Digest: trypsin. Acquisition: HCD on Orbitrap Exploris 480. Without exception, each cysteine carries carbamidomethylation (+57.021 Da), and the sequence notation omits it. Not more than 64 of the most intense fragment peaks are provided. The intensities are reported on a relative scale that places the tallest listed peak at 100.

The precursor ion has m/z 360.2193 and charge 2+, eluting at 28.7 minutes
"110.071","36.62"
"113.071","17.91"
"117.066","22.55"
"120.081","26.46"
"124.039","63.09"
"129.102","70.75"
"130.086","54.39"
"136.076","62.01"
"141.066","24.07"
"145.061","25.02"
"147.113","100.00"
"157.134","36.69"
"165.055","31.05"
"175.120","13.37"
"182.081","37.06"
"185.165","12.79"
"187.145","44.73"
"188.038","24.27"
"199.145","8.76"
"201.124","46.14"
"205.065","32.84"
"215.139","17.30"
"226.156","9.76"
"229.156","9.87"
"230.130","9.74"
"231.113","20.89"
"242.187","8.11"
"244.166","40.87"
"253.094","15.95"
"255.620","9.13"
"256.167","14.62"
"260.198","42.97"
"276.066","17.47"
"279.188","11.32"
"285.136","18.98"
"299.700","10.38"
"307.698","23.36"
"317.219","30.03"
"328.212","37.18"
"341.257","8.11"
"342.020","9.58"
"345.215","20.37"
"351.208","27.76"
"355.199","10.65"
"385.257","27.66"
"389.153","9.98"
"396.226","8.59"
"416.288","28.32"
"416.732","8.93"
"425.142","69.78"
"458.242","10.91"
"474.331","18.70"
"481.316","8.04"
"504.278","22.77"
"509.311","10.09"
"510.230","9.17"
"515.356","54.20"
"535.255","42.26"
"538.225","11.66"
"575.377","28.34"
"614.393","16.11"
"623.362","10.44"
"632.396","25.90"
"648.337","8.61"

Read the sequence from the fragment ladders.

Since the precursor at m/z 360.2193 has charge 2+, its neutral mass is 718.424 Da.

The y ladder begins at 19.018 (water plus a proton) and is read from the C-terminus:
y1 147.113: +128.095 = K
y2 260.198: +113.085 = L/I
y4 474.331: +214.133 = a mass that would fit L/I + T
y5 575.377: +101.046 = T
y6 632.396: +57.019 = G
Remaining mass between the last y ion and MH+: 87.04 = S

These steps get as far as SGT[gap 214.133]LK, leaving the gaps open. L is written for L/I.

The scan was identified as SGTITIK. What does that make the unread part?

The gap of 214.133 is IT, calculated 214.132.
The peptide's calculated mass is 718.423 Da.

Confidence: 98%
Interpreted peaks:
117.066  a2
129.102  y1-H2O
130.086  y1-NH3
145.061  b2
147.113  y1
229.156  y4-NH3++
242.187  y2-H2O
260.198  y2
279.188  y5-H2O++
307.698  y6-H2O++
474.331  y4
575.377  y5
614.393  y6-H2O
632.396  y6